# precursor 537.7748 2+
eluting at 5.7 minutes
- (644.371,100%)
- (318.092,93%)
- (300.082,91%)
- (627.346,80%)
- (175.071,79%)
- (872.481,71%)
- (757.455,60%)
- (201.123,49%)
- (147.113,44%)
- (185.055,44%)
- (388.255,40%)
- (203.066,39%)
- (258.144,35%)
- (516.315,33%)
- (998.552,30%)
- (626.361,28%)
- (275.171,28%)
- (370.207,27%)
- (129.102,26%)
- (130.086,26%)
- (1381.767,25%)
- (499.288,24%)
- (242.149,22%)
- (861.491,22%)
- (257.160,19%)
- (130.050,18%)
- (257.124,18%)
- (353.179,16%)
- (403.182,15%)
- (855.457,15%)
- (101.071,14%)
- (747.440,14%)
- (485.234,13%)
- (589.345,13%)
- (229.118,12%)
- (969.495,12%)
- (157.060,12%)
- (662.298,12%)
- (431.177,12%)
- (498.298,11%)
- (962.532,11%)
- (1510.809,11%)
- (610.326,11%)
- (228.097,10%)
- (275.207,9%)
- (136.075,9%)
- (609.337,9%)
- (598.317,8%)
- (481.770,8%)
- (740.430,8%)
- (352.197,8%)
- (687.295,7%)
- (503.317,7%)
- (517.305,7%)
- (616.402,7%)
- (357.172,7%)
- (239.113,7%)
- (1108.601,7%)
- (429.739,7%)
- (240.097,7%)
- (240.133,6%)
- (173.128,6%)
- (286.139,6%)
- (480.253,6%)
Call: DSDIQQLQK
Reliability: 99%
Runners-up: none found
Molecular formula: C44H75N13O18
Calculated mass: 1073.5353 Da
Explained intensity: 75%
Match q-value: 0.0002
Neutral mass: 1073.535 Da
Order not shown by the fragments: D1-S2
Explained peaks:
- (644.371,100%) = y5
- (318.092,93%) = b3
- (300.082,91%) = b3-18
- (627.346,80%) = y5-17
- (175.071,79%) = a2
- (872.481,71%) = y7
- (757.455,60%) = y6
- (201.123,49%) = DI-28 internal
- (147.113,44%) = y1
- (185.055,44%) = b2-18
- (388.255,40%) = y3
- (203.066,39%) = b2
- (258.144,35%) = y2-17
- (516.315,33%) = y4
- (998.552,30%) = ?
- (626.361,28%) = ?
- (275.171,28%) = y2
- (370.207,27%) = IQQ internal
- (129.102,26%) = y1-18
- (130.086,26%) = y1-17
- (1381.767,25%) = ?
- (499.288,24%) = y4-17
- (242.149,22%) = IQ internal
- (861.491,22%) = ?
- (257.160,19%) = y2-18
- (130.050,18%) = ?
- (257.124,18%) = QQ internal
- (353.179,16%) = ?
- (403.182,15%) = a4
- (855.457,15%) = y7-17
- (101.071,14%) = Q immonium
- (747.440,14%) = ?
- (485.234,13%) = DIQQ internal
- (589.345,13%) = ?
- (229.118,12%) = DI internal
- (969.495,12%) = ?
- (157.060,12%) = ?
- (662.298,12%) = ?
- (431.177,12%) = b4
- (498.298,11%) = ?
- (962.532,11%) = ?
- (1510.809,11%) = ?
- (610.326,11%) = ?
- (228.097,10%) = ?
- (275.207,9%) = ?
- (136.075,9%) = ?
- (609.337,9%) = ?
- (598.317,8%) = ?
- (481.770,8%) = ?
- (740.430,8%) = y6-17
- (352.197,8%) = ?
- (687.295,7%) = b6
- (503.317,7%) = ?
- (517.305,7%) = ?
- (616.402,7%) = ?
- (357.172,7%) = ?
- (239.113,7%) = ?
- (1108.601,7%) = ?
- (429.739,7%) = ?
- (240.097,7%) = ?
- (240.133,6%) = ?
- (173.128,6%) = ?
- (286.139,6%) = ?
- (480.253,6%) = ?

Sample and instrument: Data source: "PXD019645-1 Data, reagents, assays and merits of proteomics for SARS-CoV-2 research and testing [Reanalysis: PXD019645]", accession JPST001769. Cell line proteomes, likely fractionated for deep coverage and in part stable isotope labelled; LC-MS/MS on Orbitrap Fusion Lumos; reprocessed with MaxQuant. The proteins had been digested by trypsin. Instrument | Orbitrap Fusion Lumos.